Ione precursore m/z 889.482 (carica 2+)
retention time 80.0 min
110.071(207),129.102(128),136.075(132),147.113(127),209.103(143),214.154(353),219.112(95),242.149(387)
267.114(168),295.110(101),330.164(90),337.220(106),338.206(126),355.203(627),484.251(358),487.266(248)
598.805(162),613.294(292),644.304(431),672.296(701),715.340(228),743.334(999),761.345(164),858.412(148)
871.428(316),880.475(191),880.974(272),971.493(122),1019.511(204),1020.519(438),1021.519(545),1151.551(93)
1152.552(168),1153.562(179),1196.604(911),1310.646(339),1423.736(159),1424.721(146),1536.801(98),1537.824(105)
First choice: QILLNPQLEQNPGWK
Probability correct: 0.99
Not ruled out: -
Mods: none
Molecular formula: C81H128N22O23
Calculated monoisotopic mass: 1776.9523 Da
Bonds covered: 8 of 14
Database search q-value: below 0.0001
Annotation:
147.11 y1
487.27 y4
858.41 y7
971.49 y8
1196.60 y10
598.81 y10++
1310.65 y11
1423.74 y12
242.15 b2
129.10 y1-H2O
337.22 b3-H2O
338.21 b3-NH3
214.15 a2
880.48 prec-H2O++
880.97 prec-NH3++

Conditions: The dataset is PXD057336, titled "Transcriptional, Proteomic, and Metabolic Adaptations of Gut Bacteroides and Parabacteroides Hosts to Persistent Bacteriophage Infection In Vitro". Enzyme used for proteolysis: trypsin. Peptides were fragmented with HCD and the spectra were recorded on Orbitrap Exploris 480.